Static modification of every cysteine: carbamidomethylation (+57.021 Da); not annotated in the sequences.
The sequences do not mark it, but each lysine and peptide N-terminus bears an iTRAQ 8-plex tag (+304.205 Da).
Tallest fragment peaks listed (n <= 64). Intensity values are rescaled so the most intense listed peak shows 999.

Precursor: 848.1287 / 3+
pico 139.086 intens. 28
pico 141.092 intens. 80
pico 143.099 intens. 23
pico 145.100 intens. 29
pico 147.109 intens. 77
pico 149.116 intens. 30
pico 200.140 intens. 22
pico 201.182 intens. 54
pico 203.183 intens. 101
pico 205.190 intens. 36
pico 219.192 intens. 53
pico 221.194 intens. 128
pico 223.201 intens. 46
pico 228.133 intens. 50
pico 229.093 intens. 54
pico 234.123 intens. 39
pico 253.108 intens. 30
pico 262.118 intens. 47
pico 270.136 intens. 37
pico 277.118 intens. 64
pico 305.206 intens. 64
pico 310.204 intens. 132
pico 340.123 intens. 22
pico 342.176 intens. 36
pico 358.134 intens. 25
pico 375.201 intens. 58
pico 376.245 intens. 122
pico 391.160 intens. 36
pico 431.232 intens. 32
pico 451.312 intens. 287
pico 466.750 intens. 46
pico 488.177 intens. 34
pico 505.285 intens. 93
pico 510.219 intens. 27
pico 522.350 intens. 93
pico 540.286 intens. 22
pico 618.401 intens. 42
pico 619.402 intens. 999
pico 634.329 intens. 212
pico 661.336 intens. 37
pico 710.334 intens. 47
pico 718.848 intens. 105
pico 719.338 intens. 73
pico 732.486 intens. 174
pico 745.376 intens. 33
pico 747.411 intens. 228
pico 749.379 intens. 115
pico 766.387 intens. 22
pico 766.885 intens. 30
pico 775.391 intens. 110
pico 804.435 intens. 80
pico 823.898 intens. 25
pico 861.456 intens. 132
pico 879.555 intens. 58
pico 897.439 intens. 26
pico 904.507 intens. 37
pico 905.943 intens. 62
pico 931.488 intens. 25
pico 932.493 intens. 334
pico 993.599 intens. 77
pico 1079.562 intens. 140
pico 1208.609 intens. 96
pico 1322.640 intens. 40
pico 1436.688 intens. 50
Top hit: AEEIGGAFENNLNFLPAK (confident, 99%)
Molecular formula: C101[13C]14H180N28[15N]2O34
Calculated monoisotopic mass: 2541.3689 Da
Error: -1.8 ppm
Explained intensity: 68%
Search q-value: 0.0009
From protein: Putative adenosine deaminase CECR1-like (C7M84_016425, A0A3R7MMM0)
Residues: 72-89
Species: Penaeus vannamei
Order taken from the database: none
Peak identities: y1 at 451.312, y2 at 522.350, y3 at 619.402, y3²⁺ at 310.204, y4 at 732.486, y5 at 879.555, y6 at 993.599, b1 at 376.245, b2 at 505.285, b3 at 634.329, b4 at 747.411, b5 at 804.435, b6 at 861.456, b7 at 932.493, b8 at 1079.562, b9 at 1208.609, b10 at 1322.640, b11 at 1436.688, int(NL) at 228.133, int(NN) at 229.093, int(NF-CO) at 234.123, int(NF) at 262.118, int(FE) at 277.118, int(ENN-H2O) at 340.123, int(NNL) at 342.176, int(ENN) at 358.134, int(LNF) at 375.201, int(FEN) at 391.160

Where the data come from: This one is from Penaeus vannamei. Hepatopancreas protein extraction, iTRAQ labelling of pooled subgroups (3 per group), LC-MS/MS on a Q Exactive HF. Experimental condition: material: hepatopancreas; treatment: white spot syndrome virus infection; time: 12 h post infection. Protease for the digest: trypsin. The mass spectrometer used for acquisition was Q Exactive HF.